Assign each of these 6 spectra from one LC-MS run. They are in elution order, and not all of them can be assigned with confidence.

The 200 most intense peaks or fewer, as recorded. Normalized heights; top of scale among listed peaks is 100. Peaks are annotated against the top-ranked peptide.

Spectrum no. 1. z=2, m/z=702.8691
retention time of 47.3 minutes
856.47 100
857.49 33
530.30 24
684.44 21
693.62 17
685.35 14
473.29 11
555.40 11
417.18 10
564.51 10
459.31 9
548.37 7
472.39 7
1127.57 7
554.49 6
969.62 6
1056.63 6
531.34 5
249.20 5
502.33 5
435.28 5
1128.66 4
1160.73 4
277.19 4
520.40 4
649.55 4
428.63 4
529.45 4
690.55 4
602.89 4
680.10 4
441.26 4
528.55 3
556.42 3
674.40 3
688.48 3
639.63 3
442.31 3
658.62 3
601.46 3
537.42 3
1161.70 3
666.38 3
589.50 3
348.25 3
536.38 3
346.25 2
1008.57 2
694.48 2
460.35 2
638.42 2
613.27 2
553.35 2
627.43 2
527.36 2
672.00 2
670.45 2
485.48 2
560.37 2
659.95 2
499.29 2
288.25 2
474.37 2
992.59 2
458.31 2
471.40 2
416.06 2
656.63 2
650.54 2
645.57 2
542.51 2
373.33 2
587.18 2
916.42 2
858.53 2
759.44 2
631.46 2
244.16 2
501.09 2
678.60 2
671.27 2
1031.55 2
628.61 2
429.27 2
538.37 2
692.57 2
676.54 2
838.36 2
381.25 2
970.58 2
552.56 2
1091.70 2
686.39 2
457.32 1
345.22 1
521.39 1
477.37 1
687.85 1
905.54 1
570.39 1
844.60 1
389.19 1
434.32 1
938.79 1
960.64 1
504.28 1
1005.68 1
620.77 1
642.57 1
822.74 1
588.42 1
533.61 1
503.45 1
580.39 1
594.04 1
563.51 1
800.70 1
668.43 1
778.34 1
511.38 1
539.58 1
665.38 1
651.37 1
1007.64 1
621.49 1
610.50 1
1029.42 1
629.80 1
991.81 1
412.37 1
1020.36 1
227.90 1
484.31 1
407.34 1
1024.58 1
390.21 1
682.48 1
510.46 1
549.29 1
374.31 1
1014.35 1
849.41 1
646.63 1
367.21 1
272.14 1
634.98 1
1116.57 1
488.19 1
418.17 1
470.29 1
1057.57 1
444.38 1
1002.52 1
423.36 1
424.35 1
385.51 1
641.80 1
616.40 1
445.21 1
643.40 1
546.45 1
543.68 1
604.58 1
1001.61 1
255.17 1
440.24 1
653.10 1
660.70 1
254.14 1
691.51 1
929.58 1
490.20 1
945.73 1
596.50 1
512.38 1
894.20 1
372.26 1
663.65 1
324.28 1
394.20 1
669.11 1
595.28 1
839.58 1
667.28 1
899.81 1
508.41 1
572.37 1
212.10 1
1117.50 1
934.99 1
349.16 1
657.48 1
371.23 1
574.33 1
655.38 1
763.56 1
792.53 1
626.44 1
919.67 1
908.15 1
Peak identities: y5 = 601.46, y8 = 856.47, y9 = 969.62, y10 = 1056.63, y11 = 1127.57, y11++ = 564.51, b2 = 277.19, b3 = 348.25, b4 = 435.28, b5 = 548.37, b11 = 1160.73, y4-NH3 = 527.36, y6-H2O = 670.45, y11-H2O++ = 555.40, b4-H2O = 417.18, b5-H2O = 530.30, b6-H2O = 627.43, a2 = 249.20, a5 = 520.40, precursor-H2O++ = 693.62, b4-H2O iso1 = 418.17, b5 iso1 = 549.29, y8 iso1 = 857.49, y9 iso1 = 970.58, y10 iso1 = 1057.57, y11 iso1 = 1128.66, b11 iso1 = 1161.70
Best match: YIASIPASGYHPK as its M+1 isotope (confidence 0.99)

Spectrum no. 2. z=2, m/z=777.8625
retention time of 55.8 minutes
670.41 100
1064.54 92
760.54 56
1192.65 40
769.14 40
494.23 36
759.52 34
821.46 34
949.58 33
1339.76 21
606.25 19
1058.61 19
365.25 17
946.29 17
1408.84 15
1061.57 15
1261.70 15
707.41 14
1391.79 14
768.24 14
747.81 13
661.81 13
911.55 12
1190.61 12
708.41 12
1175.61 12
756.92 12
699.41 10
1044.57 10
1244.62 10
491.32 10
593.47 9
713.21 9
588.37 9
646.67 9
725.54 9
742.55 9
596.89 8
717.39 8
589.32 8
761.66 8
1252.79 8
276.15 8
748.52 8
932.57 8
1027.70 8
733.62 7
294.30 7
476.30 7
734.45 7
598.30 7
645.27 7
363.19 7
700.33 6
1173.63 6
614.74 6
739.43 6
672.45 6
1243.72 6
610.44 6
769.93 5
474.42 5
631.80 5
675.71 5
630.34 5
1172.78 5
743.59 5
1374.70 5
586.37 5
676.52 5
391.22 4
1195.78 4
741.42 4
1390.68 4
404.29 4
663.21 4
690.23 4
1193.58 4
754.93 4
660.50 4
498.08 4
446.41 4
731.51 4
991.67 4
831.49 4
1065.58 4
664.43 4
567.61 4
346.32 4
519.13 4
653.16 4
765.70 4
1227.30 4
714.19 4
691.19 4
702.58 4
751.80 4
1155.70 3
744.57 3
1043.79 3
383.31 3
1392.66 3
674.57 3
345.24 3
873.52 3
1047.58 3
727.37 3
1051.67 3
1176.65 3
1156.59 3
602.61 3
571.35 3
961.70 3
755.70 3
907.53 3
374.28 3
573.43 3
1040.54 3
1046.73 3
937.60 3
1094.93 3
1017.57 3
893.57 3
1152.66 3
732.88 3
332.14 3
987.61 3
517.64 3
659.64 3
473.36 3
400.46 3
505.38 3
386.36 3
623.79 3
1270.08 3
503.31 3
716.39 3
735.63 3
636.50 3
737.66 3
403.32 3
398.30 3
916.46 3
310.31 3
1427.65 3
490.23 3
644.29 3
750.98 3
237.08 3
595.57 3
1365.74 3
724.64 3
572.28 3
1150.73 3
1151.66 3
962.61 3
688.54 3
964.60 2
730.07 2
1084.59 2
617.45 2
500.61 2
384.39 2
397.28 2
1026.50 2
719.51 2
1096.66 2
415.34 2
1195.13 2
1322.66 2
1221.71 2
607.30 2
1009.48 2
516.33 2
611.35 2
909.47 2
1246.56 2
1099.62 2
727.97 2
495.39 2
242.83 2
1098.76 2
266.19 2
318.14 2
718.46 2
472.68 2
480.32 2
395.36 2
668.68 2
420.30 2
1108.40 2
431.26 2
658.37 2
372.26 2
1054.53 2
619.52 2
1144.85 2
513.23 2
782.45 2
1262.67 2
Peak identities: y2 = 294.30, y3 = 365.25, y4 = 494.23, y5 = 593.47, y6 = 707.41, y7 = 821.46, y8 = 949.58, y9 = 1064.54, y10 = 1192.65, y10++ = 596.89, y11 = 1339.76, y11++ = 670.41, b3 = 363.19, b4 = 491.32, b5 = 606.25, b9 = 1061.57, b10 = 1190.61, b11 = 1261.70, b12 = 1408.84, y4-H2O = 476.30, y8-NH3 = 932.57, y9-NH3 = 1047.58, y10-NH3 = 1175.61, y11-NH3 = 1322.66, b3-H2O = 345.24, b3-NH3 = 346.32, b4-H2O = 473.36, b5-H2O = 588.37, b6-H2O = 716.39, b6-NH3 = 717.39, b9-NH3 = 1044.57, b11-NH3 = 1244.62, b12-H2O = 1390.68, precursor-H2O++ = 769.14, y4 iso1 = 495.39, b5 iso1 = 607.30, b6-NH3 iso1 = 718.46, y9 iso1 = 1065.58, y10-NH3 iso1 = 1176.65, y10 iso1 = 1193.58, b11 iso1 = 1262.67
Best match: TNFQDQNNVEAFK (confidence 0.99)

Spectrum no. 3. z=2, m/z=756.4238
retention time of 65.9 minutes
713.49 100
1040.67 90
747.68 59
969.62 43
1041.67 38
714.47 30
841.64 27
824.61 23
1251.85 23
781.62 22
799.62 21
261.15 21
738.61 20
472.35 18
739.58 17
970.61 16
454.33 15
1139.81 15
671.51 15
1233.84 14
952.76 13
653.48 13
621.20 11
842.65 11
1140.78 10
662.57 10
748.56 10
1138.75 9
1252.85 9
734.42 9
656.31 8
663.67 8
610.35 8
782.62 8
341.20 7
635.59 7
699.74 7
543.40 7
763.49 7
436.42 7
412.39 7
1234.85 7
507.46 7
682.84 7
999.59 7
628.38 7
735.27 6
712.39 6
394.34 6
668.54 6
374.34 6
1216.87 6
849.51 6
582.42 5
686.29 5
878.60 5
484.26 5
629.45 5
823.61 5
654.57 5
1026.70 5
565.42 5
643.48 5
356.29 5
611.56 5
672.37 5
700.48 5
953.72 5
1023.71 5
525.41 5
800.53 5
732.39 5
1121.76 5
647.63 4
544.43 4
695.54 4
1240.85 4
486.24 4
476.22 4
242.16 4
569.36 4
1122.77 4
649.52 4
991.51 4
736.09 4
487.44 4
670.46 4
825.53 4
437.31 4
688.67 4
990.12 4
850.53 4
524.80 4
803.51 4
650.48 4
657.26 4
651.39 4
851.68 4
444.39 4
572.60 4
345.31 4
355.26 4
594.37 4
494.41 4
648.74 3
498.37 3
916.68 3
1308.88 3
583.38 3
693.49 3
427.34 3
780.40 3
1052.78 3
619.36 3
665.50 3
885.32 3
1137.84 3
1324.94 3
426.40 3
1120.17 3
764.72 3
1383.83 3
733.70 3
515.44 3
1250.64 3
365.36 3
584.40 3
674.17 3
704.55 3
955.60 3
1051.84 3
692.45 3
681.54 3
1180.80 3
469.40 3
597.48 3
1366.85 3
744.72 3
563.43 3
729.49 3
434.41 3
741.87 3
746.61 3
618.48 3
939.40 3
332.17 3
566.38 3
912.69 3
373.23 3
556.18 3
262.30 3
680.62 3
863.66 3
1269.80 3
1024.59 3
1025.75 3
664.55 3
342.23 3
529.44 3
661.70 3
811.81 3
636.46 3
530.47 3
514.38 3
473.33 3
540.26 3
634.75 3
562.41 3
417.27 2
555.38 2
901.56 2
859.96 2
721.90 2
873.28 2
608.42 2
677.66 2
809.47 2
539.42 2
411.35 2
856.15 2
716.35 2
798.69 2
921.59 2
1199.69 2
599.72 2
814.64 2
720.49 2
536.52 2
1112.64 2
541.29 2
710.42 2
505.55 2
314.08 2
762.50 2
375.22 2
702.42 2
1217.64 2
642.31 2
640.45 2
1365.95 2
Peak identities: none made
Best match: no confident match

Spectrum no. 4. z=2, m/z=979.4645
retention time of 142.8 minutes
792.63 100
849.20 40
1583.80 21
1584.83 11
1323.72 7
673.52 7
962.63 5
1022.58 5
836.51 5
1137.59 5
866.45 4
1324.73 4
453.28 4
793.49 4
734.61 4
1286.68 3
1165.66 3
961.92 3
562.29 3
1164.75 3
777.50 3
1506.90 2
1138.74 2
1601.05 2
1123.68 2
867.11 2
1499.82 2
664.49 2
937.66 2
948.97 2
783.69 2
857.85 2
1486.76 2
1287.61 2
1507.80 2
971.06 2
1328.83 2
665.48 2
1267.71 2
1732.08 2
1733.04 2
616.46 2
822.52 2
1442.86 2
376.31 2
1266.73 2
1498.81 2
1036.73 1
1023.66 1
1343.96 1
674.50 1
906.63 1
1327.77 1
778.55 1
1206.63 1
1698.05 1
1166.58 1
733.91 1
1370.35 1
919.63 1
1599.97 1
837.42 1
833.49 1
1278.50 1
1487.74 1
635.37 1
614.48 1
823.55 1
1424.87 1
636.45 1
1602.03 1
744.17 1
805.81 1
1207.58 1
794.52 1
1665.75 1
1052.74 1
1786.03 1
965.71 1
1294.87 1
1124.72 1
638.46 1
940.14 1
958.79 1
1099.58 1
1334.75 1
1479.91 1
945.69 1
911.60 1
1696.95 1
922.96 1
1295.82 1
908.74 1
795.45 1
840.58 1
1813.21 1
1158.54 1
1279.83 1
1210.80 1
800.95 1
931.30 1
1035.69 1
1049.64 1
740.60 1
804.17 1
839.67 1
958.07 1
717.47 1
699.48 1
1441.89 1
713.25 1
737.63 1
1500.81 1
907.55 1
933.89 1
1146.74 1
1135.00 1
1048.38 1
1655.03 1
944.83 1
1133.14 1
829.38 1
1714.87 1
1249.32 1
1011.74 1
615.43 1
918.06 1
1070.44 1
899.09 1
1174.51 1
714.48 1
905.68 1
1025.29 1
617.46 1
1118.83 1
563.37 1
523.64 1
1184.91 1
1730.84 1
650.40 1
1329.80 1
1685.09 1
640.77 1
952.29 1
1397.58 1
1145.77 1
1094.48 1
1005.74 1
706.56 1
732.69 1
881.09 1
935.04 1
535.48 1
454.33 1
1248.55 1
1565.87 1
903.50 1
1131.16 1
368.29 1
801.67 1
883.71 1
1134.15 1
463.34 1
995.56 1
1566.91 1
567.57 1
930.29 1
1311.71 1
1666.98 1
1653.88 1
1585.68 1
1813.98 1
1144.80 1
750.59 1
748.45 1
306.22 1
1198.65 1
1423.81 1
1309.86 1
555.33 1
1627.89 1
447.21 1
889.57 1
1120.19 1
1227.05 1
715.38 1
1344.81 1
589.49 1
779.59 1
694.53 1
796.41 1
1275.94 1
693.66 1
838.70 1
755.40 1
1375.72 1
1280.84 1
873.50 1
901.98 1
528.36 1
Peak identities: y6 = 777.50, y9 = 1164.75, y6 iso1 = 778.55
Best match: [+57.0215]-GIMTGNYEEEIEQLFK (confidence 0.40) or none of these (confidence 0.60)

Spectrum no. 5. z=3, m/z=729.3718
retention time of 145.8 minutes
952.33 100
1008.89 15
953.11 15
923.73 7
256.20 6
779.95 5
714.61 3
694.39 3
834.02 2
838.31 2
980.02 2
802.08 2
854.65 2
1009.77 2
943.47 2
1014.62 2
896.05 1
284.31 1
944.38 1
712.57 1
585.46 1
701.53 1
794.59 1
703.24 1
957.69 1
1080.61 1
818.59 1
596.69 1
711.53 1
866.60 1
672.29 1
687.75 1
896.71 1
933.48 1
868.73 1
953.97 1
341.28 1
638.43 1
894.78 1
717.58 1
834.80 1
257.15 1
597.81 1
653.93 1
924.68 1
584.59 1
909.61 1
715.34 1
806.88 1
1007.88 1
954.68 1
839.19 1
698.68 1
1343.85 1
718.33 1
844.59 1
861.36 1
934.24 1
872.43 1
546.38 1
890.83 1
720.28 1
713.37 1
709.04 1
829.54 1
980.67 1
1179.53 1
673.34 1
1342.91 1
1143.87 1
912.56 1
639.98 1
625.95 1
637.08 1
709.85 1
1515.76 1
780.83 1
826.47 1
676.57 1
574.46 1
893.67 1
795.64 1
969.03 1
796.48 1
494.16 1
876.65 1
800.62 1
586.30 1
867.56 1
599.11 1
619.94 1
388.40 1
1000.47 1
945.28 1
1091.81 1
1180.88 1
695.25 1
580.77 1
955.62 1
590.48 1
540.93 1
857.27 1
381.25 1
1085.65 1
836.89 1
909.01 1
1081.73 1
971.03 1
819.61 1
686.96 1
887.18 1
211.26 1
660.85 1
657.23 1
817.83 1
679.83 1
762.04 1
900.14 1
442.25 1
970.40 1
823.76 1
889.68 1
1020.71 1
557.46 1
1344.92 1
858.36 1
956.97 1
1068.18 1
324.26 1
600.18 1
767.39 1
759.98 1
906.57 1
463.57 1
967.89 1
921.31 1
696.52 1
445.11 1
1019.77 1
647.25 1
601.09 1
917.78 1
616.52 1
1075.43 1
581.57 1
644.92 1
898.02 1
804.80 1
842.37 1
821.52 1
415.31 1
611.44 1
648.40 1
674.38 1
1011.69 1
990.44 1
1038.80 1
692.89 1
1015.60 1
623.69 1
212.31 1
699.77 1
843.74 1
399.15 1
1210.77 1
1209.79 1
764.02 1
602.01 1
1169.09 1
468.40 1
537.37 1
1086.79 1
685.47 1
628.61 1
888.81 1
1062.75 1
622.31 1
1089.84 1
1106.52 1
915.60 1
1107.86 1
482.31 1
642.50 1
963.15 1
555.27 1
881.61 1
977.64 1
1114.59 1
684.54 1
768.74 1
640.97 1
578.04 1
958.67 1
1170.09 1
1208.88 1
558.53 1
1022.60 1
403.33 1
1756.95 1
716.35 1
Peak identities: y15++ = 923.73, y16++ = 952.33, y17++ = 1008.89, a2 = 256.20
Best match: [+57.0215]-IIGNEFIYVFDDEADKLK (confidence 0.35) or none of these (confidence 0.65)

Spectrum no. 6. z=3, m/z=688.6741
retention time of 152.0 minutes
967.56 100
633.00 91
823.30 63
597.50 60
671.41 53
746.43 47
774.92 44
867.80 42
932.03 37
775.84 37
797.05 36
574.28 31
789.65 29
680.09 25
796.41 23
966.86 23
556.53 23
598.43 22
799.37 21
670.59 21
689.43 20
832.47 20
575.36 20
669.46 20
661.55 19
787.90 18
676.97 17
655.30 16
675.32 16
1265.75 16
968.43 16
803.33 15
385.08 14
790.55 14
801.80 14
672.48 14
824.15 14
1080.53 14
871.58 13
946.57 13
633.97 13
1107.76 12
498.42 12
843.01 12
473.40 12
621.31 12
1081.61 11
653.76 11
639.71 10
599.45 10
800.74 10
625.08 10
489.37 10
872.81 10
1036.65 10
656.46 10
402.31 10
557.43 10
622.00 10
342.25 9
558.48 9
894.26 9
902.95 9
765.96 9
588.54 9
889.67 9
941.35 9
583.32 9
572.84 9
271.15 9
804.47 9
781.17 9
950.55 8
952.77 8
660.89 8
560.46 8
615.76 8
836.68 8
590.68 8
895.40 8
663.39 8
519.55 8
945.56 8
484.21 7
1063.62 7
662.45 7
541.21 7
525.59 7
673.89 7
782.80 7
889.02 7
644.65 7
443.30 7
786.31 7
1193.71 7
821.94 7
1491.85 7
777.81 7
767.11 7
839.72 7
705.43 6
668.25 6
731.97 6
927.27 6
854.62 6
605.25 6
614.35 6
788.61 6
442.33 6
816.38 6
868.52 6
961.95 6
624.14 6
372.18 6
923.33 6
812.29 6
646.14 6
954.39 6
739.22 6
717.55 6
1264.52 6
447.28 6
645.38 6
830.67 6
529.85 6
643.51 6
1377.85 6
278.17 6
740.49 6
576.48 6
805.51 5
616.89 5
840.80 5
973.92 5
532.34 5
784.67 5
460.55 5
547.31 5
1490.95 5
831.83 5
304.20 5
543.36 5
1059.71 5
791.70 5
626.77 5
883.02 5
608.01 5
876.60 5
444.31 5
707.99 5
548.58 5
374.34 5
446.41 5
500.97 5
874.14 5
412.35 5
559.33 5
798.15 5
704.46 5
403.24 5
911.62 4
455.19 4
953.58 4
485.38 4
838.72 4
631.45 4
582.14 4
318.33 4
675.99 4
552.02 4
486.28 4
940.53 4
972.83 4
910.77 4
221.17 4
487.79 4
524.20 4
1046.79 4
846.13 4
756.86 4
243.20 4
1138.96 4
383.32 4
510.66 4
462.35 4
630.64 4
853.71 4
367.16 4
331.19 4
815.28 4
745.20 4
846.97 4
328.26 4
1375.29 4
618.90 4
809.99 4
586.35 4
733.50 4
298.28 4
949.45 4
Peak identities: y3 = 331.19, y4 = 402.31, y5 = 473.40, y6 = 574.28, y8 = 800.74, y9 = 871.58, b7 = 803.33, b9 = 1080.53, b10++ = 597.50, b11 = 1264.52, b11++ = 633.00, b14++ = 796.41, b16++ = 867.80, b18++ = 966.86, y7-H2O = 669.46, b7 iso1 = 804.47, b9 iso1 = 1081.61
Best match: [+57.0215]-GC[+57.0215]NAEDVYNLALITAAQAL (confidence 0.35) or none of these (confidence 0.65)

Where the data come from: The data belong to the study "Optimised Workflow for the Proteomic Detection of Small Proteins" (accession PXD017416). In terms of species, the sample is from Bacillus subtilis subsp. subtilis str. 168. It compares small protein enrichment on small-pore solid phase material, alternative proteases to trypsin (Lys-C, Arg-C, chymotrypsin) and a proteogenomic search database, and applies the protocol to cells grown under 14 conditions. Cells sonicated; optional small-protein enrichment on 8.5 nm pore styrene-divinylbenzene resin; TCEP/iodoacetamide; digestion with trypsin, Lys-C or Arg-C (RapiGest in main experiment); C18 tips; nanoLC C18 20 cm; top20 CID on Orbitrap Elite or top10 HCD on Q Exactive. Sample conditions: strain: 168 trp+; material: cells; extract: trypsin digest; method: LTQ Orbitrap Elite, CID. The proteins had been digested by trypsin. MS2 fragmentation method: CID. Fragments were measured at unit resolution, so match them within 0.5 m/z.